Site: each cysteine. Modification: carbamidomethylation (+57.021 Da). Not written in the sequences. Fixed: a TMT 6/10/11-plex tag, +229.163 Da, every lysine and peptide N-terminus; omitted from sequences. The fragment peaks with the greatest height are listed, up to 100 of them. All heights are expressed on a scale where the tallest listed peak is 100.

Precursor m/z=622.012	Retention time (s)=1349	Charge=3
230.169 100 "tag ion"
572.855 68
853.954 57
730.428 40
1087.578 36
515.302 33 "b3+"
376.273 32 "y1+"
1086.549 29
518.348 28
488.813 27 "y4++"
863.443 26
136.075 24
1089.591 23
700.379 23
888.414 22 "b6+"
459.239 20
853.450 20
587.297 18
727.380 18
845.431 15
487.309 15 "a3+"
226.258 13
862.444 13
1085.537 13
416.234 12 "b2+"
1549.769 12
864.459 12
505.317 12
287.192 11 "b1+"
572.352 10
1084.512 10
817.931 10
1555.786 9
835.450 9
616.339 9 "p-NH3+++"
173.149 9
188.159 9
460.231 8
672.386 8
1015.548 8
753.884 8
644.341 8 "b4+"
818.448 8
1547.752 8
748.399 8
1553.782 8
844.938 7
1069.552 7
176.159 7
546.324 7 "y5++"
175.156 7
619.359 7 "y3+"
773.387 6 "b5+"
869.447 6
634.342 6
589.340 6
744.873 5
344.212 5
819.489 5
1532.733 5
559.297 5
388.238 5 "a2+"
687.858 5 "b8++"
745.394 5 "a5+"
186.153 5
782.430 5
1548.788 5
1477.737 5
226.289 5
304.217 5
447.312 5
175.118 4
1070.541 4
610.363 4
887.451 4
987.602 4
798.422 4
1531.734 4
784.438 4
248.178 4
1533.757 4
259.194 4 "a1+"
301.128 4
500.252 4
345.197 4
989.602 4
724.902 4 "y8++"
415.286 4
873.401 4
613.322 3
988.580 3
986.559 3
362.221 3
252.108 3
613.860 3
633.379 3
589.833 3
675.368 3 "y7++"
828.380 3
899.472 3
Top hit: GEVEEDKENK (0.99)
Modifications: only the fixed ones
Molecular formula: C71[13C]12H137N16[15N]3O28
Matched intensity: 27%
Species: Homo sapiens
Neutral mass: 1863.014 Da
Residues the ladder does not order: none

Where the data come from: This one is from Homo sapiens. Recorded for this sample: strain: SaOS-2; material: osteosarcoma cells; tmt mix: MST4 overexpression and empty vector control, three replicates each. For digestion, trypsin was used. Instrument used: Orbitrap Fusion. Fragmentation used: HCD.